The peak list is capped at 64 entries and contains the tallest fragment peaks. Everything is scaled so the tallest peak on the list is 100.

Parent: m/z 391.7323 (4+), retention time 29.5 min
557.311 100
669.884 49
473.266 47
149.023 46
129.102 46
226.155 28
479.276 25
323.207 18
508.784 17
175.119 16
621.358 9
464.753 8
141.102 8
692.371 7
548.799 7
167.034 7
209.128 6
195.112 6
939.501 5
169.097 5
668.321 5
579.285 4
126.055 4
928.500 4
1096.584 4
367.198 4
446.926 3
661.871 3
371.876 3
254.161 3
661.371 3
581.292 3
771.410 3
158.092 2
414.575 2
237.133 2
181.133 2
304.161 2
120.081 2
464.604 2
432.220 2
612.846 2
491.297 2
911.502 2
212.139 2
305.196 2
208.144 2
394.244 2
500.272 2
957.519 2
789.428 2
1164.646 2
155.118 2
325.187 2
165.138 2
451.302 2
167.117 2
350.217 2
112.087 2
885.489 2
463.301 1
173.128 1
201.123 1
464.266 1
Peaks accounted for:
- y9++, 557.311
- y11++, 669.884
- y7++, 473.266
- b2, 226.155
- y12+++, 479.276
- b3, 323.207
- y8++, 508.784
- y10++, 621.358
- y7-NH3++, 464.753
- internal-PA-CO, 141.102
- y5, 692.371
- y9-NH3++, 548.799
- b2-NH3, 209.128
- internal-PP, 195.112
- internal-PA, 169.097
- y7-NH3, 928.500
- y9-NH3, 1096.584
- y11+++, 446.926
- y11-NH3++ iso1, 661.871
- y9+++, 371.876
- internal-PR, 254.161
- y11-NH3++, 661.371
- y10+++, 414.575
- Imm-F, 120.081
- y10-NH3++, 612.846
- internal-PPKPA, 491.297
- b3-H2O, 305.196
- b2-H2O, 208.144
- internal-PKPA, 394.244
- y8-NH3++, 500.272
- b4, 451.302
- internal-PP-CO, 167.117
- Imm-R-NH3, 112.087
Call: KPPKPAPRRIFQE - 95%
Modifications: none | Molecular formula: C72H118N22O17 | Calculated monoisotopic mass: 1562.9045 Da | Intensity explained: 68% | Observed mass: 1562.900 Da

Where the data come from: The sample derives from Homo sapiens. The peptide ions were fragmented by HCD.